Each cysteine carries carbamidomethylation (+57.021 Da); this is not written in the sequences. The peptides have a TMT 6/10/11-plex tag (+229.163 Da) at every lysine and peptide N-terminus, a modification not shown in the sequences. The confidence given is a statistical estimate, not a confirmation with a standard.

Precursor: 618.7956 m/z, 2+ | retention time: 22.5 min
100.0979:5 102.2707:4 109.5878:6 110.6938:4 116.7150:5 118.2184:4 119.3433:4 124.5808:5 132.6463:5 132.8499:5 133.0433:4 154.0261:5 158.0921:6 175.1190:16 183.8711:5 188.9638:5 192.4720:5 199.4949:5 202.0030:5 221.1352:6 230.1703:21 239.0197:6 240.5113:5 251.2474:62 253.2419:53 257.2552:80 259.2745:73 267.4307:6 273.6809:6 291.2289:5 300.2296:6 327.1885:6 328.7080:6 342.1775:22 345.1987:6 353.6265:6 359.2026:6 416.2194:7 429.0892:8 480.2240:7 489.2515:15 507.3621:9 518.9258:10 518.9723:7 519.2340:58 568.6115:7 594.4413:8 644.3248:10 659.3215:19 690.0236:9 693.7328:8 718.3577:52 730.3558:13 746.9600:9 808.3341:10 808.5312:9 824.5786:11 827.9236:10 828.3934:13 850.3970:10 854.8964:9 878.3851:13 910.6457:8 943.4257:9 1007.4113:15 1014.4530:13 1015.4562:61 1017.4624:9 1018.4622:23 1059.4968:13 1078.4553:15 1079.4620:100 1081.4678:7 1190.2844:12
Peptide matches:
  GAGTSDCPSR [90%]
Monoisotopic mass: 1235.5767 Da
Precursor mass error: -0.1 ppm
Share of listed intensity explained: 19%
Protein match: NAD(P)H oxidase (H2O2-forming) (MGAL_10B090349, A0A8B6GX76)
Protein positions: 367-376
Protein's organism: Mytilus galloprovincialis
Observed mass: 1235.577 Da
Annotated peaks: 133.0433 C(cam) immonium, 158.0921 y1-NH3, 175.1190 y1, 230.1703 tag ion, 342.1775 y3-NH3, 359.2026 y3, 519.2340 y4, 718.3577 b6, 850.3970 a7, 878.3851 b7

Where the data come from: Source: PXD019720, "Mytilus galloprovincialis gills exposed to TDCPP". The material is from Mytilus galloprovincialis. Conditions of this sample: run type: fraction series; material: gills; mixed conditions: control, solvent control (acetone) and TDCPP 10 µg/L at 7 and 28 days; extract: high pH reversed-phase peptide fraction; fraction: fraction 1. The peptides come from proteins digested with trypsin. The instrument in this experiment was LTQ Orbitrap Elite.